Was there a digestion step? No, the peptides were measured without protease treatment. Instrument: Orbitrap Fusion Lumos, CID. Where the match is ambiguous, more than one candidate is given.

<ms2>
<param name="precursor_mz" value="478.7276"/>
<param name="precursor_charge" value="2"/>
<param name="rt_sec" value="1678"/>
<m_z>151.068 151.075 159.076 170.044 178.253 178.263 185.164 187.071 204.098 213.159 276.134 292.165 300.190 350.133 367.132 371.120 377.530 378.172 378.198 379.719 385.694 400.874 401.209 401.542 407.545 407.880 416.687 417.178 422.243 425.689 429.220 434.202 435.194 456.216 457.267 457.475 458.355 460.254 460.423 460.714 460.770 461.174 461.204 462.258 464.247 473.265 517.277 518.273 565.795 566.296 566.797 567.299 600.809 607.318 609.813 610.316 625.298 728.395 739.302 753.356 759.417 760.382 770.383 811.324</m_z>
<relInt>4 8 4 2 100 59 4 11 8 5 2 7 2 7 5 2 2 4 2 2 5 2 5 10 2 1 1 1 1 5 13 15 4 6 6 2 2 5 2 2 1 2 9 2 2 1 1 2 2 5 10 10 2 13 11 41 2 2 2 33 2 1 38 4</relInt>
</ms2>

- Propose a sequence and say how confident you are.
  GEYKFQNA (confidence 0.95)

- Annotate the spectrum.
  159.076 a2 | 187.071 b2 | 204.098 y2 | 350.133 b3 | 385.694 y6^2+ | 425.689 b7-NH3^2+ | 434.202 b7^2+ | 461.204 b4-NH3 | 518.273 KFQN internal | 607.318 y5 | 625.298 b5 | 753.356 b6 | 770.383 y6

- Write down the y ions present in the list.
  y2, y5 and y6.

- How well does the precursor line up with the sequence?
  theoretical_mz=478.7272; error=+0.7 ppm.

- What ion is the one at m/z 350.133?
  That peak, m/z 350.133, is b3: the first 3 residues (GEY), charge 1+.

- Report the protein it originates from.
  Albumin (ALB, P02768), residues 423 to 430.